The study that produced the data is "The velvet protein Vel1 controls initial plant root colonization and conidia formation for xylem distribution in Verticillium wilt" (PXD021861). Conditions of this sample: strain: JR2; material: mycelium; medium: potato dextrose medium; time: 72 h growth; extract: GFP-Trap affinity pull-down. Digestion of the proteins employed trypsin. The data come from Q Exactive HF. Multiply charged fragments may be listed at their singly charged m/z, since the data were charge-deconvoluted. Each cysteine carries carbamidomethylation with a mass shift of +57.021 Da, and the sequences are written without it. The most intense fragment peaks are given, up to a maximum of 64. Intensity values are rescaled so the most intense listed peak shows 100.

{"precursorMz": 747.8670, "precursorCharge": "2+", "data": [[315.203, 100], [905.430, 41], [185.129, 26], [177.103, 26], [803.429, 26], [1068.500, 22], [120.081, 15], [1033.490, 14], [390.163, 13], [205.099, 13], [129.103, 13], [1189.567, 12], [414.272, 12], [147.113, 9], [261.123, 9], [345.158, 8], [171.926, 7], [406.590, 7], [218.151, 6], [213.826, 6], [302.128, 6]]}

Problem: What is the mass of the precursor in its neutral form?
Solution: 1493.719 Da, obtained as 2 × (m/z − 1.00728).

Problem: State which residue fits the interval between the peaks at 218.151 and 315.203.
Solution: The distance between the peaks is 97.052, which fits the residue mass of proline (P), 97.053.

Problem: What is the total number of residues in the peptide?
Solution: Residue count: 14.

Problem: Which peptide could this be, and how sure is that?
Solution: GFTGVDDPYEVPAK
Probability: 0.90
Next best: -

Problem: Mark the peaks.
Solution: imm. F (120.081), y1-H2O (129.103), y1 (147.113), a2 (177.103), b2 (205.099), y2 (218.151), int PY (261.123), y3 (315.203), b4-H2O (345.158), y4 (414.272), y7 (803.429), y9 (1033.490), y11 (1189.567)